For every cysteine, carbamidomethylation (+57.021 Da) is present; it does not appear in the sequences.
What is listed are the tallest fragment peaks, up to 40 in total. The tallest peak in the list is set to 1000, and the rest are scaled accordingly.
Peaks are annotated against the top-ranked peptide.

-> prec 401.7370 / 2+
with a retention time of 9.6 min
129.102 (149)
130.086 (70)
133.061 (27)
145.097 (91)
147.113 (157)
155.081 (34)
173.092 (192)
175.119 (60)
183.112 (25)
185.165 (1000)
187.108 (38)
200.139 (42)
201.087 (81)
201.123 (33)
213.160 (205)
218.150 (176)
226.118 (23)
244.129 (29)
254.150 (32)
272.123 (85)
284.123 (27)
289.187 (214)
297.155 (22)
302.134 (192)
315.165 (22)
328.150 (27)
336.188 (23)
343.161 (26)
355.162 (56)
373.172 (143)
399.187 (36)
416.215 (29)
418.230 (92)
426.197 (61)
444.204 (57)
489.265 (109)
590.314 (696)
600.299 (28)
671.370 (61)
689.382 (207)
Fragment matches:
| m/z | ion |
|---|---|
| 147.11 | y1+ |
| 218.15 | y2+ |
| 289.19 | y3+ |
| 418.23 | y4+ |
| 489.27 | y5+ |
| 590.31 | y6+ |
| 689.38 | y7+ |
| 213.16 | b2+ |
| 129.10 | y1-H2O+ |
| 130.09 | y1-NH3+ |
| 200.14 | y2-H2O+ |
| 201.12 | y2-NH3+ |
| 671.37 | y7-H2O+ |
| 336.19 | y7-H2O++ |
| 185.17 | a2+ |
| 145.10 | internal TA-CO |
| 155.08 | internal TA-H2O |
| 173.09 | internal TA |
| 201.09 | internal AE |
| 272.12 | internal AEA |
| 284.12 | internal TAE-H2O |
| 302.13 | internal TAE |
| 343.16 | internal AEAA |
| 373.17 | internal TAEA |
Candidates, best first:
- IVTAEAAK 99%
Calculated monoisotopic mass: 801.4596 Da
Explained intensity: 88%
Backbone bonds with an ion: 7 of 7
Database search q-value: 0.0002
Observed mass: 801.459 Da
Cleavage: one end was not made by the enzyme
Residues the ladder does not order: none

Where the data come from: Cleaved with trypsin. Acquisition details: instrument Q Exactive HF, fragmentation HCD.